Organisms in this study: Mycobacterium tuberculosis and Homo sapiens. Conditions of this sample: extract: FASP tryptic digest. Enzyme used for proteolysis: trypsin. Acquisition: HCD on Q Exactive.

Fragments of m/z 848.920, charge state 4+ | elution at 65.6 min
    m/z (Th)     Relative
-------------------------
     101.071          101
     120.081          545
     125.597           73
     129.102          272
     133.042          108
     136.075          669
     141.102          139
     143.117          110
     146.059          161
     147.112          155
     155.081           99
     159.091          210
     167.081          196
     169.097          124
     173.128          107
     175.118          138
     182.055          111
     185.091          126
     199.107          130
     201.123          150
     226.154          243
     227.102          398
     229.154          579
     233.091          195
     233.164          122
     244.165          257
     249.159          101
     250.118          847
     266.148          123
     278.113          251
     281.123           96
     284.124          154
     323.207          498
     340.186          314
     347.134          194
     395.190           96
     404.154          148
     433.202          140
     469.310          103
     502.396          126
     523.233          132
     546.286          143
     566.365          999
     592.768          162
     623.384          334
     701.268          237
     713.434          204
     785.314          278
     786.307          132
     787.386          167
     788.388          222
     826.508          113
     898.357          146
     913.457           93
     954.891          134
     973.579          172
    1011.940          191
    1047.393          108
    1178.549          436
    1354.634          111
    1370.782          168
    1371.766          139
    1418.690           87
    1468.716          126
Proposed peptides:
* SC(+57.02)DK(+58.01)THTC(+57.02)PPC(+57.02)PAPELLGGPSVFLFPPKPK - very low
Observed mass: 3391.651 Da
Ions assigned: 120.081 -> immonium F | 129.102 -> y1-H2O | 133.042 -> immonium C(cam) | 147.112 -> y1 | 226.154 -> y2-H2O | 244.165 -> y2 | 266.148 -> internal PAP | 323.207 -> internal PPK | 340.186 -> internal PEL | 395.190 -> internal PAPE | 469.310 -> y4 | 523.233 -> internal PPC(+57.02)PA | 566.365 -> y5 | 713.434 -> y6 | 826.508 -> y7 | 973.579 -> y8 | 1011.940 -> b17^2 | 1370.782 -> y13